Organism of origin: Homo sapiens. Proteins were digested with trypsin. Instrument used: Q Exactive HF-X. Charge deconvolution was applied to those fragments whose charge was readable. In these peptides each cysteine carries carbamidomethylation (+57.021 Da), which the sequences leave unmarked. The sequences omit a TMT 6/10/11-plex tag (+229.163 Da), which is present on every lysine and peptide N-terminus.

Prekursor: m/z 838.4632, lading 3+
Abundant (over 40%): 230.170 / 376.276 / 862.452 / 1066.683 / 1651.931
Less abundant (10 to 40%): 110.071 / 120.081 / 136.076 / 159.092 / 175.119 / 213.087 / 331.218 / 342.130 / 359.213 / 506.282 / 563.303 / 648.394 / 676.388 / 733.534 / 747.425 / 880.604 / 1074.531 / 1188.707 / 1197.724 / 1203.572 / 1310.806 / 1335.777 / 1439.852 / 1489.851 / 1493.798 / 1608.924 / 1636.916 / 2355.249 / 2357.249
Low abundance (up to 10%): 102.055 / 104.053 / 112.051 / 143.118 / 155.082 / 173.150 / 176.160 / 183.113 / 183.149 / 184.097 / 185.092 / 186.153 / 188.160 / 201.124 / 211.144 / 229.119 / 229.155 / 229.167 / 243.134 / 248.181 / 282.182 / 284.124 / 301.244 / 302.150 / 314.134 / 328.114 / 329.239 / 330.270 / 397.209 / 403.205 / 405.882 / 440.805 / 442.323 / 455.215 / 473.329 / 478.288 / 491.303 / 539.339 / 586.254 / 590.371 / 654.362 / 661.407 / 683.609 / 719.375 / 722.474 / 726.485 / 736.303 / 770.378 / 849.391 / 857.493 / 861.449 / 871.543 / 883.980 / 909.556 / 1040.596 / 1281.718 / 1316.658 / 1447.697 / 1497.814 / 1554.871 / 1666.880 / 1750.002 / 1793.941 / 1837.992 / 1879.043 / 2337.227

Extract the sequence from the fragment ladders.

Precursor record: m/z 838.4632 | charge 3+ | neutral mass 2512.368 Da.

y series, C-terminal residue first, counted from water plus a proton (19.018):
y1 376.276: +357.258 = K(+229.16)
y2 733.534: +357.258 = K(+229.16)
y3 880.604: +147.070 = F
y4 1066.683: +186.079 = W
y5 1197.724: +131.041 = M
y6 1310.806: +113.082 = L/I
y7 1439.852: +129.046 = E
y8 1554.871: +115.019 = D
y9 1651.931: +97.060 = P
y? 1837.992: +186.061 = perhaps W, or A + D, or E + G (order unknown)
Remaining mass between the last y ion and MH+: 675.38 = unidentified residues

The b series goes from the N-terminus, and its starting value is a proton (1.007):
b1 359.213: +358.206 = E with the terminal +229.16
b2 506.282: +147.069 = F
b3 563.303: +57.021 = G
b4 676.388: +113.085 = L/I
b5 747.425: +71.037 = A
b6 862.452: +115.027 = D
b8 1074.531: +212.079 = perhaps D + P (order unknown)
b9 1203.572: +129.041 = E
b10 1316.658: +113.086 = L/I
b11 1447.697: +131.039 = M

For the matched peptide, EFGIADPDEIMWFKK, the calculated mass is 2512.364 Da. The ladders do not distinguish L from I.

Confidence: 99%
Peak assignments: 376.276 = y(1), 733.534 = y(2), 880.604 = y(3), 440.805 = y(3)++, 1066.683 = y(4), 1197.724 = y(5), 1310.806 = y(6), 1439.852 = y(7), 1554.871 = y(8), 1651.931 = y(9), 883.980 = y(10)++, 1837.992 = y(11), 359.213 = b(1), 506.282 = b(2), 563.303 = b(3), 676.388 = b(4), 747.425 = b(5), 862.452 = b(6), 1074.531 = b(8), 1203.572 = b(9), 1316.658 = b(10), 1447.697 = b(11), 331.218 = a(1), 478.288 = a(2), 648.394 = a(4), 185.092 = DP-CO internal, 213.087 = DP internal, 243.134 = EI internal, 284.124 = ADP internal, 328.114 = DPD internal, 342.130 = PDE internal, 397.209 = IADP internal, 455.215 = PDEI internal, 586.254 = PDEIM internal, 102.055 = imm(E), 104.053 = imm(M), 120.081 = imm(F), 159.092 = imm(W), 230.170 = tag ion